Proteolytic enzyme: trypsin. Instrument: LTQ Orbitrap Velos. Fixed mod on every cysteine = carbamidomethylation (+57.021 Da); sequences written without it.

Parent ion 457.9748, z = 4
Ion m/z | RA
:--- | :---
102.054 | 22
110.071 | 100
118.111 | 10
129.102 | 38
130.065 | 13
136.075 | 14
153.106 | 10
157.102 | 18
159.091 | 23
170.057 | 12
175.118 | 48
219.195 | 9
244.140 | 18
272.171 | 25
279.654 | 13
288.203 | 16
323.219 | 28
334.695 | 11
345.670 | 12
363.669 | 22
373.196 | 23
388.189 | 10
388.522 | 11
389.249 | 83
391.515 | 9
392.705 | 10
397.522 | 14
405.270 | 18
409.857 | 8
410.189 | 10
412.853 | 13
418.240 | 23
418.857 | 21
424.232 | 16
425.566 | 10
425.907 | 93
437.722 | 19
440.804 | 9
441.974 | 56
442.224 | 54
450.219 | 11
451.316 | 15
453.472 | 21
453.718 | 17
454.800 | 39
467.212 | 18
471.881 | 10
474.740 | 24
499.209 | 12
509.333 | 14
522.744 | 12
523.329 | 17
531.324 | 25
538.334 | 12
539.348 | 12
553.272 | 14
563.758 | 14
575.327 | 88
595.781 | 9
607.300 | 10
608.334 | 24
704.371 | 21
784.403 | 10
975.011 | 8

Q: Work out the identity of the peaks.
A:
y1+ +R 175.118
y2+ +L 288.203
y3+ +T 389.249
y4+ +W 575.327
y5+ +E 704.371
b2+ +RS 244.140
b8++ 499.209
b10+++ +KE 418.857
y4-NH3++ 279.654
b4-CH4SO+ 424.232
b5-CH4SO+ 553.272
p-CH4SO++++ 441.974
p-H2O++++ 453.472
p-NH3++++ 453.718
imm. E 102.054
imm. H 110.071
imm. W 159.091
p-CH4SO++++ iso1 442.224

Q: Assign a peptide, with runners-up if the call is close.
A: RSPM(+15.99)EHENKEWTLR (prob. 0.98)

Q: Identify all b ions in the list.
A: b2, b8 and b10.

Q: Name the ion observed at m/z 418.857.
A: m/z 418.857 represents b10+++, namely the first 10 residues (RSPMEHENKE), charge 3+.

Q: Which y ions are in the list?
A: y1, y2, y3, y4 and y5.